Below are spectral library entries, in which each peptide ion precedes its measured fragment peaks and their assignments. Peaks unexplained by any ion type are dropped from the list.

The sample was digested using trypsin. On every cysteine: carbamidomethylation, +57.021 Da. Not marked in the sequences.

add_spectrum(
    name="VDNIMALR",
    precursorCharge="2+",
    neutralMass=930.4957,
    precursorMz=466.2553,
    MZ=[72.081, 86.096, 87.055, 88.039, 158.092, 175.119, 187.108, 200.139, 203.084, 215.103, 228.134, 230.076, 271.175, 288.203, 316.169, 329.145, 342.212, 343.161, 359.240, 490.280, 603.365, 717.407, 815.400, 832.431],
    relInt=[100, 24, 18, 6, 6, 14, 16, 12, 1, 17, 3, 5, 3, 4, 1, 15, 2, 1, 11, 43, 8, 17, 1, 11],
    ion=["imm. V", "imm. L/I", "imm. N", "imm. D", "y1-NH3", "y1", "a2", "internal NI-CO", "internal MA", "b2", "internal NI", "internal DN", "y2-NH3", "y2", "internal IMA", "b3", "y3-NH3", "internal DNI", "y3", "y4", "y5", "y6", "y7-NH3", "y7"]
)
Chance of being right: 99%